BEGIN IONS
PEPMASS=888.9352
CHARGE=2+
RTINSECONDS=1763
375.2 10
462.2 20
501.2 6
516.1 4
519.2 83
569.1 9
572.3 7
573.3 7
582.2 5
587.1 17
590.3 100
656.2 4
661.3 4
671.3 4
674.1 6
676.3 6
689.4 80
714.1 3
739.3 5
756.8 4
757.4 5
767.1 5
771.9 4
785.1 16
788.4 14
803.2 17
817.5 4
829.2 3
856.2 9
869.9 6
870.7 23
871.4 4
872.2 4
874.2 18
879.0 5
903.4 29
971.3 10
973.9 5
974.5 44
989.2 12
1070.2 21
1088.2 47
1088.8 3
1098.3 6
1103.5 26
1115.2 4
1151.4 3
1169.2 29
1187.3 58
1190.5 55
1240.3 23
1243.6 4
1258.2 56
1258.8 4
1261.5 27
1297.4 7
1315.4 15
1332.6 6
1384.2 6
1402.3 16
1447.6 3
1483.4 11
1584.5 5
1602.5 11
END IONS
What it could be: {"TDLDAASEADVVAGSVTR": 0.99}
Modified residues: none
Chemical formula: C72H121N21O31
Monoisotopic mass: 1775.8537 Da
Bond coverage: 14 of 17
Protein: Thermosome subunit beta (thsB, Q9HNI0)
Termini: one end was not made by the enzyme
Stretches of unproven order: T1-L3, V16-T17
Peak labels: 375.2 [y3+], 462.2 [y4+], 501.2 [y5-H2O+], 516.1 [b5+], 519.2 [y5+], 569.1 [b6-H2O+], 572.3 [y6-H2O+], 587.1 [b6+], 590.3 [y6+], 656.2 [b7-H2O+], 671.3 [y7-H2O+], 674.1 [b7+], 689.4 [y7+], 785.1 [b8-H2O+], 788.4 [y8+], 803.2 [b8+], 856.2 [b9-H2O+], 874.2 [b9+], 903.4 [y9+], 971.3 [b10-H2O+], 974.5 [y10+], 989.2 [b10+], 1070.2 [b11-H2O+], 1088.2 [b11+], 1103.5 [y11+], 1169.2 [b12-H2O+], 1187.3 [b12+], 1190.5 [y12+], 1240.3 [b13-H2O+], 1243.6 [y13-H2O+], 1258.2 [b13+], 1261.5 [y13+], 1297.4 [b14-H2O+], 1315.4 [b14+], 1332.6 [y14+], 1402.3 [b15+], 1447.6 [y15+], 1483.4 [b16-H2O+], 1584.5 [b17-H2O+], 1602.5 [b17+]

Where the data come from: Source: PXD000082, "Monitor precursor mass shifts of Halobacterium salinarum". Species listed for the study: Halobacterium salinarum and Homo sapiens. The study monitors systematic precursor mass shifts in high-resolution LC-MS/MS proteomics data, using tryptic digests of Halobacterium salinarum NRC-1 lysates, including a gas vesicle-depleted lysate, and human lung adenocarcinoma cell line lysates. This run is a gas vesicle-depleted lysate of H. salinarum NRC-1. Experimental condition: strain: NRC-1; material: gas vesicle-depleted cell lysate; medium: complex Halobacterium medium with trace metals (CM+). Peptides were produced with trypsin as the protease. Fragmentation: CID; instrument: LTQ Orbitrap. The fragment scans are low resolution (about ±0.5 m/z).